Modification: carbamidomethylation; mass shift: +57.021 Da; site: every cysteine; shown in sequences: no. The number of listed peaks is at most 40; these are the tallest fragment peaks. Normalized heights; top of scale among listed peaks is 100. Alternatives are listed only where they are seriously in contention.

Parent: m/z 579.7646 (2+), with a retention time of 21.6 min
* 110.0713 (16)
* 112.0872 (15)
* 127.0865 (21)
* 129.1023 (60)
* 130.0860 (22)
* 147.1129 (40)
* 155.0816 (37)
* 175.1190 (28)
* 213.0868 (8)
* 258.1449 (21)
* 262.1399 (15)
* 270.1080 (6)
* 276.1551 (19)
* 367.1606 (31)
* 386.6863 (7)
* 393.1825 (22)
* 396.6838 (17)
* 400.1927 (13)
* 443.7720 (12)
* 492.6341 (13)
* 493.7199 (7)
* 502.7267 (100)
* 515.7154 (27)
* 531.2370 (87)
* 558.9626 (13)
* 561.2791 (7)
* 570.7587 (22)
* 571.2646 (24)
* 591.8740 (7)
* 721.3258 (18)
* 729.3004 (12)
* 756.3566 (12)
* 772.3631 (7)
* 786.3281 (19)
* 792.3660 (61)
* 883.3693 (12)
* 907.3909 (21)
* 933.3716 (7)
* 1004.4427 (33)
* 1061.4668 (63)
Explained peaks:
  112.0872 R-NH3 immonium
  127.0865 a2
  129.1023 y1-H2O
  130.0860 y1-NH3
  147.1129 y1
  155.0816 b2
  213.0868 internal PD
  258.1449 y2-H2O
  270.1080 internal GPD
  276.1551 y2
  367.1606 b4
  396.6838 y6^2
  493.7199 y8-H2O^2
  502.7267 y8^2
  531.2370 y9^2
  570.7587 precursor-H2O^2
  571.2646 precursor-H2O^2 isotope
  721.3258 y5
  729.3004 internal PDACRE
  792.3660 y6
  883.3693 b8
  907.3909 y7
  1004.4427 y8
  1061.4668 y9
Ranking:
1. PGPDACREEK: very high
Modified residues: only the fixed ones; Elemental formula: C46H75N15O18S; Calculated monoisotopic mass: 1157.5135 Da; Error: +1.0 ppm; Intensity explained: 77%; Backbone bonds with an ion: 7 of 9; Organism: Homo sapiens

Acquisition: Species sampled: Homo sapiens. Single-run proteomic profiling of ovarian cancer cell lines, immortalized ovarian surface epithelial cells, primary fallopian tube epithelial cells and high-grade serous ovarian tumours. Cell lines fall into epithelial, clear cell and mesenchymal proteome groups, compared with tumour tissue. Digestion of the proteins employed trypsin. MS/MS fragmentation: HCD.